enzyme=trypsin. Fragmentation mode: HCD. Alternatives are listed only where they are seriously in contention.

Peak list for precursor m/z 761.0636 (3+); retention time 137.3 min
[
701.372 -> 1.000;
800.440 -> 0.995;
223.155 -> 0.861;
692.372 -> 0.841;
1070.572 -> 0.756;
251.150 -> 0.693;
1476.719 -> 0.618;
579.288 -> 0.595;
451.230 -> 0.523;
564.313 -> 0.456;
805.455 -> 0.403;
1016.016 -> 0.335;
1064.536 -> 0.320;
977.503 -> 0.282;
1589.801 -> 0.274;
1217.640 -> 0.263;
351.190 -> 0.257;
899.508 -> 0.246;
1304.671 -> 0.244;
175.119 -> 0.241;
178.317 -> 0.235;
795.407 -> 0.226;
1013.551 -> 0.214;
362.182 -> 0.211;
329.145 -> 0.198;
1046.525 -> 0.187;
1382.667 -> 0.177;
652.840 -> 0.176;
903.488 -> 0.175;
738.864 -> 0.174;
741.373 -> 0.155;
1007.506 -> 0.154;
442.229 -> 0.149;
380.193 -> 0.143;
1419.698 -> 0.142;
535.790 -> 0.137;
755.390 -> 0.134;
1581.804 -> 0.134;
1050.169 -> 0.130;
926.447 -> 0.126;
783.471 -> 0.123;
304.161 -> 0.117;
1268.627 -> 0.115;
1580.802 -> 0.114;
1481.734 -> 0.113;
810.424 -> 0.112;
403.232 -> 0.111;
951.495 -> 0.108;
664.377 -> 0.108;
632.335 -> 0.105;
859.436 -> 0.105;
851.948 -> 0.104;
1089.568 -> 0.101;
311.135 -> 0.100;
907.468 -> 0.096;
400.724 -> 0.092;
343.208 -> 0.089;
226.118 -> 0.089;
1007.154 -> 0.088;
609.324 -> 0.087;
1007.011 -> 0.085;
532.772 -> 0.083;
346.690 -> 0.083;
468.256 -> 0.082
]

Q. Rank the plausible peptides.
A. HIEAQILGDSFGNVVHLFER
Match confidence: 0.99

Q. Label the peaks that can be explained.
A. y1 (175.119) | y2 (304.161) | y4 (564.313) | y5 (701.372) | y5 2+ (351.190) | y6 (800.440) | y6 2+ (400.724) | y7 (899.508) | y8 (1013.551) | y9 (1070.572) | y9 2+ (535.790) | y10 (1217.640) | y10 2+ (609.324) | y11 (1304.671) | y11 2+ (652.840) | y12 (1419.698) | y13 (1476.719) | y13 2+ (738.864) | y14 (1589.801) | y14 2+ (795.407) | y15 2+ (851.948) | y17 2+ (951.495) | y18 2+ (1016.016) | b2 (251.150) | b3 (380.193) | b4 (451.230) | b4 2+ (226.118) | b5 (579.288) | b6 (692.372) | b6 2+ (346.690) | b7 (805.455) | b7 2+ (403.232) | b9 (977.503) | b10 (1064.536) | b10 2+ (532.772) | b12 (1268.627) | b13 (1382.667) | b14 (1481.734) | b14 2+ (741.373) | b15 (1580.802) | b16 2+ (859.436) | y18-H2O 2+ (1007.011) | y18-NH3 2+ (1007.506) | b3-H2O (362.182) | b10-H2O (1046.525) | b17-NH3 2+ (907.468) | a2 (223.155) | a6 (664.377) | p-NH3 3+ (755.390) | internal EAQ-H2O (311.135) | internal EAQ (329.145) | internal IEAQ (442.229) | b15 iso1 (1581.804)

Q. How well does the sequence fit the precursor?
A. Error in ppm: +1.7 (calculated m/z 761.0623).

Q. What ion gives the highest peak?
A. The ion y5 accounts for m/z 701.372: the last 5 residues (HLFER), charge 1+.